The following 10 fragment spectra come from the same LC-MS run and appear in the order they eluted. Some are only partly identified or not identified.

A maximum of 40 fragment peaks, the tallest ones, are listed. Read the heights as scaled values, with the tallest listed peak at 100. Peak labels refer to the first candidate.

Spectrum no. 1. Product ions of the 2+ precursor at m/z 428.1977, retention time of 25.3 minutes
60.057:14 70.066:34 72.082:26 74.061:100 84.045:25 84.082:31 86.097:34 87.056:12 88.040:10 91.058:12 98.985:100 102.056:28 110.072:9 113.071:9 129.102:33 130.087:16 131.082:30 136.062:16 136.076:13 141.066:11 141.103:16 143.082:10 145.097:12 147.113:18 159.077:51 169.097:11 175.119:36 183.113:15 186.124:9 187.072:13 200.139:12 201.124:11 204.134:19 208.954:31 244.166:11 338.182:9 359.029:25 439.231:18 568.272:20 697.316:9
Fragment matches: 175.12 y1+ +R; 338.18 y2+ +Y; 439.23 y3+ +T; 568.27 y4+ +E; 697.32 y5+ +E; 159.08 b2+ +TG; 141.07 b2-H2O+; 74.06 a1+; 131.08 a2+; 84.05 E-H2O immonium; 102.06 E immonium; 136.08 Y immonium
Rank 1: TGEETYR (firm, 99%)
Matched intensity: 38%
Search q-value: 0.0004

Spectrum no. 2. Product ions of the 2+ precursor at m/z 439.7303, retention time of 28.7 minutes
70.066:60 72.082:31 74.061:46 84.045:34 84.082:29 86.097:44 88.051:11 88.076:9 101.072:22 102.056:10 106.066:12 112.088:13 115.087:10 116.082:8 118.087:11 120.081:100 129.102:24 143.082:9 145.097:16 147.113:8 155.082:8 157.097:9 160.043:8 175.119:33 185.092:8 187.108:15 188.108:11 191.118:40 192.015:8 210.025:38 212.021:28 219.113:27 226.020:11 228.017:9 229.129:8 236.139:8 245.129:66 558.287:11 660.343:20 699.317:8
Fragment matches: 175.12 y1+ +R; 660.34 y6+; 219.11 b2+ +FA; 191.12 a2+; 84.05 Q-NH3 immonium; 101.07 Q immonium; 112.09 R-NH3 immonium; 120.08 F immonium
Rank 1: FAAAQSQR (good, 85%)
Matched intensity: 33%
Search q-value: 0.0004

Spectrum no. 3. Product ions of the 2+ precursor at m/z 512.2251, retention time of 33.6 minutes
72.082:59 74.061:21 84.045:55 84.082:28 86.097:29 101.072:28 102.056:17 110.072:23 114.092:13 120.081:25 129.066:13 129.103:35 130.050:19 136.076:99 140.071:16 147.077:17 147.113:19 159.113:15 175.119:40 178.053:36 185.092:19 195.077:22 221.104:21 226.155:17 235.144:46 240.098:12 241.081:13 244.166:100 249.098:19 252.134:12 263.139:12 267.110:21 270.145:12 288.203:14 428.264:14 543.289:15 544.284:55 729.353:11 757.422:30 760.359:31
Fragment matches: 175.12 y1+ +R; 288.20 y2+ +L; 428.26 y4-CH4SO+; 543.29 y5-CH4SO+; 729.35 y7-CH4SO+; 102.06 a1+; 74.06 T immonium; 84.05 E-H2O immonium; 86.10 L/I immonium
Rank 1: ETADDGM(+15.99)LR (good, 90%)
Matched intensity: 20%
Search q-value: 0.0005

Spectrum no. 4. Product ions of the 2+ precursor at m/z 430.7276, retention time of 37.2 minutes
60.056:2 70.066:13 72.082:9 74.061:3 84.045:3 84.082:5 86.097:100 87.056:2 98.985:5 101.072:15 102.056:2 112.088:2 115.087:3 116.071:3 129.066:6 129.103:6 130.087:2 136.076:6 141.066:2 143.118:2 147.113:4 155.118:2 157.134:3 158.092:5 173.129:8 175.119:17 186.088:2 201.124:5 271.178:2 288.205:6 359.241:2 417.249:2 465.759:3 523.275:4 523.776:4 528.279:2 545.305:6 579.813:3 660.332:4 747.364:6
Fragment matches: 175.12 y1+ +R; 288.21 y2+ +L; 417.25 y3+ +E; 545.31 y4+ +Q; 660.33 y5+ +D; 747.36 y6+ +S; 201.12 b2+ +LS; 158.09 y1-NH3+; 271.18 y2-NH3+; 528.28 y4-NH3+; 173.13 a2+; 84.05 E-H2O immonium; 86.10 L/I immonium; 101.07 Q immonium; 102.06 E immonium; 112.09 R-NH3 immonium
Rank 1: LSDQELR (firm, 99%)
Matched intensity: 66%
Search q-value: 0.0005

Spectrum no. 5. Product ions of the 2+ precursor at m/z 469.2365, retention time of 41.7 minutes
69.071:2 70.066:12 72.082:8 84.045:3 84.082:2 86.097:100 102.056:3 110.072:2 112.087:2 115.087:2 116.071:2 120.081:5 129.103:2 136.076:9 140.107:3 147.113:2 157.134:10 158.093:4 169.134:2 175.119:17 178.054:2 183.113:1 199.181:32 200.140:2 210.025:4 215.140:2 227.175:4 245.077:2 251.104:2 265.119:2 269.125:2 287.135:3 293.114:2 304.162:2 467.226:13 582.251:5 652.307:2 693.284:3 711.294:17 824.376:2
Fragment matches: 175.12 y1+ +R; 304.16 y2+ +E; 467.23 y3+ +Y; 582.25 y4+ +D; 711.29 y5+ +E; 824.38 y6+ +I; 227.18 b2+ +LI; 158.09 y1-NH3+; 287.14 y2-NH3+; 693.28 y5-H2O+; 199.18 a2+; 245.08 internal ED; 265.12 internal YE-CO; 293.11 internal YE; 84.05 E-H2O immonium; 86.10 L/I immonium; 102.06 E immonium; 112.09 R-NH3 immonium; 136.08 Y immonium
Rank 1: LIEDYER (firm, 99%)
Matched intensity: 76%
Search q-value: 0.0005

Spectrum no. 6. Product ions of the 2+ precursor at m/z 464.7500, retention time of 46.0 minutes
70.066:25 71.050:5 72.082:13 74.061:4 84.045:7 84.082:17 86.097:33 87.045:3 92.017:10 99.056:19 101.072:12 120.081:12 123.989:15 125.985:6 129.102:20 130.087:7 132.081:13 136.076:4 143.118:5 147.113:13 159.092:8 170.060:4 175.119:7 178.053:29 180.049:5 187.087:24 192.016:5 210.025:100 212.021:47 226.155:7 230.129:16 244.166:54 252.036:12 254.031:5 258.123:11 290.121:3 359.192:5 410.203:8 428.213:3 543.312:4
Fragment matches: 147.11 y1+ +K; 244.17 y2+ +P; 359.19 y3+ +D; 543.31 y5+ +AL; 258.12 b2+ +AW; 129.10 y1-H2O+; 130.09 y1-NH3+; 226.16 y2-H2O+; 230.13 a2+; 428.21 internal QALD; 70.07 P immonium; 84.05 Q-NH3 immonium; 84.08 K-NH3 immonium; 86.10 L/I immonium; 101.07 Q immonium; 159.09 W immonium
Rank 1: AWQALDPK (firm, 99%)
Matched intensity: 41%
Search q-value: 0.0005

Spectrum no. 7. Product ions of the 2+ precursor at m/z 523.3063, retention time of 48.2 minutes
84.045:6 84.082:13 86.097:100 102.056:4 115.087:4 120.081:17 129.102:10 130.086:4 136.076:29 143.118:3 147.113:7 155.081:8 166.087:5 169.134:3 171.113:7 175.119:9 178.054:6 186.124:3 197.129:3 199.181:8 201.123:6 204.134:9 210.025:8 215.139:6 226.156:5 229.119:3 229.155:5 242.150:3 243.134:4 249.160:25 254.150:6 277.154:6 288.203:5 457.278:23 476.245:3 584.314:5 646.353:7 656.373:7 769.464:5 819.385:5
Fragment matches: 147.11 y1+ +K; 204.13 y2+ +G; 457.28 y5+ +PGV; 656.37 y8+ +GAA; 769.46 y9+ +L; 277.15 b2+ +IY; 129.10 y1-H2O+; 130.09 y1-NH3+; 186.12 y2-H2O+; 249.16 a2+; 143.12 internal LG-CO; 155.08 internal PG; 171.11 internal LG; 242.15 internal LGA; 254.15 internal PGV; 84.08 K-NH3 immonium; 86.10 L/I immonium; 136.08 Y immonium
Rank 1: IYLGAAPGVGK (firm, 99%)
Matched intensity: 68%
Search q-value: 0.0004

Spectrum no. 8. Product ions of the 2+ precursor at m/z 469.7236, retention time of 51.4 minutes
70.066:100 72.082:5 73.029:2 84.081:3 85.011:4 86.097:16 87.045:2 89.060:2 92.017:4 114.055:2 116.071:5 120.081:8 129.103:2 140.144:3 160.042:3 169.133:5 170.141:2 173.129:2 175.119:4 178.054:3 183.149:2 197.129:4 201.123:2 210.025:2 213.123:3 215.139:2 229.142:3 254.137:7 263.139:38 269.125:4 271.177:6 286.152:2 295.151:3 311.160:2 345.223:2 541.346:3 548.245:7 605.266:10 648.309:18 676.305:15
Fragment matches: 263.14 y2+ +PF; 286.15 b2+ +ER; 548.25 b4+ +FD; 605.27 b5+ +G; 676.31 b6+ +A; 269.13 b2-NH3+; 648.31 a6+; 70.07 P immonium; 120.08 F immonium
Rank 1: ERFDGAPF (good, 95%)
Matched intensity: 64%
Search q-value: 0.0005

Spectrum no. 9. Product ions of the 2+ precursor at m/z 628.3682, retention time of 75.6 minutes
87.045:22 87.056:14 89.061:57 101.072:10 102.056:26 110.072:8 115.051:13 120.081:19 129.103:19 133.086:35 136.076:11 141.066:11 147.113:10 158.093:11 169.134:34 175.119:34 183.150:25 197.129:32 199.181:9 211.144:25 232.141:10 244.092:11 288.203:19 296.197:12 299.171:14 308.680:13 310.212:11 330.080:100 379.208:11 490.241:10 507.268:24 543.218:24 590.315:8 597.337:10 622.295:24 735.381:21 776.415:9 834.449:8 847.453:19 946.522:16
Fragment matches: 147.11 y1+ +K; 590.32 y5+; 776.42 y7+ +SV; 847.45 y8+ +A; 946.52 y9+ +V; 211.14 b2+ +LP; 310.21 b3+ +V; 129.10 y1-H2O+; 183.15 a2+; 87.06 N immonium
Rank 1: LPVVASVTNLDK (firm, 99%)
Matched intensity: 20%
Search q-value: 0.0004

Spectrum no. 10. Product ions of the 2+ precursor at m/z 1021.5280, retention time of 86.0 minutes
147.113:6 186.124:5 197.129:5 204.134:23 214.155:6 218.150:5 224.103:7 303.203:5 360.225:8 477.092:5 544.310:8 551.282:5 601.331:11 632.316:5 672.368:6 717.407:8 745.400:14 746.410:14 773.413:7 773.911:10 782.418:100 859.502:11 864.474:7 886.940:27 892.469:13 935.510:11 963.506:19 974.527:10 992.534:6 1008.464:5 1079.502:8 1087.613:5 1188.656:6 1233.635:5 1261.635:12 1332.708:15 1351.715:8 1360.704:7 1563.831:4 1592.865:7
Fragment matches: 147.11 y1+ +K; 218.15 y2+ +A; 886.94 y17++
Rank 1: VAVPPNLEGEAAEALEAYAK (tentative, 60%)

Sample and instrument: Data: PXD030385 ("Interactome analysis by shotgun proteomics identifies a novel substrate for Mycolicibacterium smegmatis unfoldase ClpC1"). Sample species: Mycolicibacterium smegmatis MC2 155. Interactome of the ClpC1 unfoldase in Mycolicibacterium smegmatis was profiled by co-immunoprecipitation of FLAG-tagged ClpC1 constructs and LC-MS/MS. Constructs were wild type, a Walker B trap mutant, the N-terminal domain only and the core without the N-terminal domain, with an empty-vector control, in biological triplicates. Experimental condition: strain: MC2155; treatment: anti-FLAG co-immunoprecipitation. Cleaved with trypsin. Source instrument: Q Exactive.